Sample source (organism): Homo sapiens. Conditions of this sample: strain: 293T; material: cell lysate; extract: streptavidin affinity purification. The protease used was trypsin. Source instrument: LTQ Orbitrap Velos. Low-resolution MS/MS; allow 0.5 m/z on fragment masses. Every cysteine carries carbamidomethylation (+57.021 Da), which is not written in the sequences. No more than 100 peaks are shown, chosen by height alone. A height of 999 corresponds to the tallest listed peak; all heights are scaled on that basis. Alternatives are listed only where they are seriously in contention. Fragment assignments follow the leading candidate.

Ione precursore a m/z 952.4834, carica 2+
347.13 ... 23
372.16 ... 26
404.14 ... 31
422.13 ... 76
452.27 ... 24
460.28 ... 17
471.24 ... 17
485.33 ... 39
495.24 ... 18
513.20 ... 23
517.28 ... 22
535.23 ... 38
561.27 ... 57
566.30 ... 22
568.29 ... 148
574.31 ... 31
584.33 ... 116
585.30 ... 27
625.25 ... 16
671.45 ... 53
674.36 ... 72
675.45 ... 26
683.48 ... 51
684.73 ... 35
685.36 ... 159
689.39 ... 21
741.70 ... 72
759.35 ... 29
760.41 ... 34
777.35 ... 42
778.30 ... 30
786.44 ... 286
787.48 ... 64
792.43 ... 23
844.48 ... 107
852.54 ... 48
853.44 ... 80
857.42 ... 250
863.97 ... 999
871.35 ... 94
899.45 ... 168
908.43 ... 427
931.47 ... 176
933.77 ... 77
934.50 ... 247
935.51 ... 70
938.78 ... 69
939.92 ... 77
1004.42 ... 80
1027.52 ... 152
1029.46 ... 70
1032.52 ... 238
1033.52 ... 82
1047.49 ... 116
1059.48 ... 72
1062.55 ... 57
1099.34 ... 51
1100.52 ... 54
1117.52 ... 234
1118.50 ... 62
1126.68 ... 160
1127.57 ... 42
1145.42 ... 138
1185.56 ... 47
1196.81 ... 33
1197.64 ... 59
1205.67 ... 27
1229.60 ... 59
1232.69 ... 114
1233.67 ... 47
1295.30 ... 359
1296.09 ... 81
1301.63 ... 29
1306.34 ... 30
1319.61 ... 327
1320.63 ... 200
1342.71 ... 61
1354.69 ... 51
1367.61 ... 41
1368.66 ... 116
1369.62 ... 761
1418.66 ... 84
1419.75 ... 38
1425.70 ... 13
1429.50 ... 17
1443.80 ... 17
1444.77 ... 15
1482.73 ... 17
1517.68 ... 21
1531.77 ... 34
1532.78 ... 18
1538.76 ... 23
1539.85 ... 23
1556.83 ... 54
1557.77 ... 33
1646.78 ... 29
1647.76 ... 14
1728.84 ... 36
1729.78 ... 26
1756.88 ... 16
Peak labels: [(574.31, "y4"), (689.39, "y5 +D"), (760.41, "y6 +A"), (857.42, "y7 +P"), (1185.56, "y10 +NLT"), (1369.62, "y12 +PS"), (685.36, "y12++"), (422.13, "b3 +EYE"), (535.23, "b4 +I"), (1047.49, "b9"), (671.45, "y5-H2O"), (584.33, "y10-H2O++"), (1756.88, "y15-H2O"), (404.14, "b3-H2O"), (517.28, "b4-H2O"), (1029.46, "b9-H2O"), (1126.68, "b10-H2O"), (1197.64, "b11-H2O")]
Peptide: EYEIPSNLTPADVFFR[+6.0201] (high)
Modified residues: a heavy SILAC label on R16 | Formula: C82[13C]6H128N20O27 | Calculated mass: 1902.9459 Da | Precursor mass error: +3.3 ppm | Intensity explained: 22% | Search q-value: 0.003 | Taxon: Homo sapiens | Residues the ladder does not order: E1-E3, P5-S6, N7-T9, V13-R16